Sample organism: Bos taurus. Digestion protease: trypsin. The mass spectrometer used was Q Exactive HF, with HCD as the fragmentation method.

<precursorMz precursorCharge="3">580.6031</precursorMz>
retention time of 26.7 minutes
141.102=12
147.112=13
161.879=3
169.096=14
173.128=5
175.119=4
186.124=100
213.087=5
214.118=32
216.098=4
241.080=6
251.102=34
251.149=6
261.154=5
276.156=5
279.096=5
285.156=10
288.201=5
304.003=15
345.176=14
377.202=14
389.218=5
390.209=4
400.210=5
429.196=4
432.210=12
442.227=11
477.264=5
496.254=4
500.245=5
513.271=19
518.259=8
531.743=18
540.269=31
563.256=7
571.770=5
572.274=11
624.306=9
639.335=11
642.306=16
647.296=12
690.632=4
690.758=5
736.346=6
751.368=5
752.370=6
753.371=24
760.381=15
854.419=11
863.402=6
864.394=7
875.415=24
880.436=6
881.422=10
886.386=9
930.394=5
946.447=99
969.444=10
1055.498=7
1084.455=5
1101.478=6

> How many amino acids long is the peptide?
Residues: 15.

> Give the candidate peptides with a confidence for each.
{"KTDPAEEDTNVYTEK": 0.99}

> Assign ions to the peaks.
147.112 = y1, 276.156 = y2, 345.176 = b3, 377.202 = y3, 442.227 = b4, 513.271 = b5, 540.269 = y4, 624.306 = b6-H2O, 639.335 = y5, 642.306 = b6, 736.346 = y6-NH3, 753.371 = y6, 854.419 = y7, 886.386 = b8, 969.444 = y8, 1084.455 = b10-NH3, 1101.478 = b10

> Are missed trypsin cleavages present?
No cut occurred after K1, so the count is 1.

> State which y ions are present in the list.
y1, y2, y3, y4, y5, y6, y7 and y8.